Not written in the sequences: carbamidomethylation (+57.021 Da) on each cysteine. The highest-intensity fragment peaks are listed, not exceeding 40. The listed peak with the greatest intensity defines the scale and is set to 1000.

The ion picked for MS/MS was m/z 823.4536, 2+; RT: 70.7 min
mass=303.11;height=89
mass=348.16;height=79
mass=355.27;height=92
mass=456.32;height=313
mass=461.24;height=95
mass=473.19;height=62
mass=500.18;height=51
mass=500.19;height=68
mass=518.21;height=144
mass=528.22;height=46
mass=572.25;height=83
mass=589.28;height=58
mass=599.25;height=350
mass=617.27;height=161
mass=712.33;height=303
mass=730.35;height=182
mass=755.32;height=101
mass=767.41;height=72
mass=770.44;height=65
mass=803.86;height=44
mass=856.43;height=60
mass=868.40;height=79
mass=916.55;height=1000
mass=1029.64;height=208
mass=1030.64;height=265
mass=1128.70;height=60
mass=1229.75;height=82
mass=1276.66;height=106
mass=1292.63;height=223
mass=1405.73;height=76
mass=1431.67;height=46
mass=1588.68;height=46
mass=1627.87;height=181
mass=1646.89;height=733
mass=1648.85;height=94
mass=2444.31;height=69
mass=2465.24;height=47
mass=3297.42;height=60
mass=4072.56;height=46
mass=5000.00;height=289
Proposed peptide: ACANTVIPSYIPIVK - 90%
PTMs: only the fixed ones | Molecular formula: C75H124N18O21S | Monoisotopic mass: 1644.8909 Da | Error: +1.1 ppm | Share of listed intensity explained: 45% | Bond coverage: 6 of 14 | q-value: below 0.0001 | Observed mass: 1644.893 Da | Stretches of unproven order: A1-A3, P8-I11, P12-K15
Annotated peaks: y8 = 916.55; y4 = 456.32; y9 isotope = 1030.64; y9 = 1029.64; b7 = 730.35; b6 = 617.27; b5 = 518.21; internal IPSY = 461.24; b3 = 303.11; y11 = 1229.75; internal PSY = 348.16; b5-H2O = 500.19; y10 = 1128.70; a6 = 589.28

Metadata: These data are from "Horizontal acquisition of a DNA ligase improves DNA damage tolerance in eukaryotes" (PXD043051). The biological source of the sample is Adineta vaga. The sample: material: whole animal soluble protein extract. The proteins had been digested by trypsin. Spectrometer: timsTOF Pro.